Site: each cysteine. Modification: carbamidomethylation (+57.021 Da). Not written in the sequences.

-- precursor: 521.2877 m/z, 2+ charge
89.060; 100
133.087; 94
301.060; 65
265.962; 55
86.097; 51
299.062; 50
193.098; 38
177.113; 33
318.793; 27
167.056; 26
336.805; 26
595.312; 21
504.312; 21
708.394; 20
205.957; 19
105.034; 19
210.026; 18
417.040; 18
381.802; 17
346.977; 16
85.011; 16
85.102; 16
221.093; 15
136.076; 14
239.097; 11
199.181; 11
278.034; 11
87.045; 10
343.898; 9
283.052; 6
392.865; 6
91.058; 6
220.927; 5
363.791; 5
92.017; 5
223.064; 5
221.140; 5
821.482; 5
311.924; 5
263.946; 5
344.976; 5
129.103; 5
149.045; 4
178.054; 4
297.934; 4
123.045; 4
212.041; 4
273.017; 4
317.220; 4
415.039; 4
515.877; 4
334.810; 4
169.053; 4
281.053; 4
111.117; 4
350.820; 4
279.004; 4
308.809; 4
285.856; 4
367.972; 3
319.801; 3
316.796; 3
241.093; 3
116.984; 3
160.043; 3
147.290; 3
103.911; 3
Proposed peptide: GYIIYDVAK
ID confidence: 0.90
Could also be: n/a
Molecular formula: C50H76N10O14
Error: +6.3 ppm
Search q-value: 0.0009
Precursor neutral mass: 1040.561 Da
Residues the ladder does not order: G1-Y2, Y5-D6, V7-K9
Peak assignments: 317.220 -> y3, 595.312 -> y5, 708.394 -> y6, 821.482 -> y7, 221.093 -> b2, 129.103 -> y1-H2O, 193.098 -> a2, 86.097 -> L/I immonium, 136.076 -> Y immonium

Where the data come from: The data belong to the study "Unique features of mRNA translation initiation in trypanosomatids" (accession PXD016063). Organisms in this study: Leishmania tarentolae and Trypanosoma cruzi strain CL Brener. Peptides were generated by digestion with trypsin. The measurements were made on Q Exactive.